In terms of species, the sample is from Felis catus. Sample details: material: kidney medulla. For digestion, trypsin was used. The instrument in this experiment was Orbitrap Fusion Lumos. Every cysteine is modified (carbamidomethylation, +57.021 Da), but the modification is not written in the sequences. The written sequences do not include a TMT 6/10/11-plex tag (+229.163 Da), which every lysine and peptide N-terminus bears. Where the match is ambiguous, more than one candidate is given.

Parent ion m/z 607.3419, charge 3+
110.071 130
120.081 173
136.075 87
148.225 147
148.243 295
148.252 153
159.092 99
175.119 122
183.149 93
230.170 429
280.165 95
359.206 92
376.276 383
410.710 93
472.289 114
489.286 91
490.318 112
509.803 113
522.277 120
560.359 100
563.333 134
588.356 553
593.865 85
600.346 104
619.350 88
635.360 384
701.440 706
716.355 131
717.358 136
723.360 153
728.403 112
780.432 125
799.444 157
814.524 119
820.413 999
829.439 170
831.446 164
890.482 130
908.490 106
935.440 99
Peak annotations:
230.17: tag ion
635.36: b3
799.44: y7
890.48: b6-H2O
175.12: y1
522.28: b2
472.29: y4
728.40: y6
908.49: b6
600.35: y5
136.08: immonium Y
Peptide: EYIVSSLAQQLSPR
Estimated probability: 99%
Modified residues: only the fixed ones; Molecular formula: C78[13C]4H135N20[15N]O25; Monoisotopic mass: 1819.0043 Da; Error: -0.2 ppm; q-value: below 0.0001; Source protein: Solute carrier family 17 member 3 (SLC17A3, A0ABI7YF84); Location: 190-203; Organism: Felis catus; Neutral mass: 1819.004 Da